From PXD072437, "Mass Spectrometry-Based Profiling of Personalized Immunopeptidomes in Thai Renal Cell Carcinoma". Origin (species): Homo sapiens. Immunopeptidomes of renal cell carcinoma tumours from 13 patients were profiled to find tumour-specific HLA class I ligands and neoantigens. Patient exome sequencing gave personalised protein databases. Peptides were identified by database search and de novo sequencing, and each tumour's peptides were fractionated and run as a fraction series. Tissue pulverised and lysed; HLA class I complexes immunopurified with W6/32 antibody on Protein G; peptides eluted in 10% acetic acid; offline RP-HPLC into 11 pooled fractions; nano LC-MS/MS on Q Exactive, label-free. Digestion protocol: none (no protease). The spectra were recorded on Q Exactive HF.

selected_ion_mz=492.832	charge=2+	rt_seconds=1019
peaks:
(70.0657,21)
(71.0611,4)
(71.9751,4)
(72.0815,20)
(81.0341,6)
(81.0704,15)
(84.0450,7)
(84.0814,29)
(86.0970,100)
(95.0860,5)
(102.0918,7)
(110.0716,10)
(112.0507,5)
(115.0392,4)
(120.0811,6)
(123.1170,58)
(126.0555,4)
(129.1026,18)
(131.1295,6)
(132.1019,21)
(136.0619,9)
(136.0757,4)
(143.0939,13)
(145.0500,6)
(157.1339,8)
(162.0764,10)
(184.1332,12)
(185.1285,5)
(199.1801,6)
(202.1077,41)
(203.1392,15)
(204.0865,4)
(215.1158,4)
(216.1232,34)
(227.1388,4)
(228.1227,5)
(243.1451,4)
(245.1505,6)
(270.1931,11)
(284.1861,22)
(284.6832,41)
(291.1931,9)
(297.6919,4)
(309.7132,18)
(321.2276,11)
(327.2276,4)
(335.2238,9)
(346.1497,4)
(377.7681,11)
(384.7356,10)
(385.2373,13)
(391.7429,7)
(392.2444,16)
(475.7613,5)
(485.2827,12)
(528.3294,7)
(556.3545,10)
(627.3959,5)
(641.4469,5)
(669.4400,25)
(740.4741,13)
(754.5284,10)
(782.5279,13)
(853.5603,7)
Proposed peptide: RLKSALLAL
ID confidence: low
Lower-ranked matches: KRTAVLLAL, very low
More than one peptide fits the precursor and some of the fragments.
Ion assignments (best match): y1 at 132.1019, y2 at 203.1392, b2 at 270.1931, b5 at 556.3545, b6 at 669.4400, b6++ at 335.2238, b7 at 782.5279, b8 at 853.5603, y2-H2O at 185.1285, a6 at 641.4469, a7 at 754.5284, Imm-K-NH3 at 84.0814, Imm-L/I at 86.0970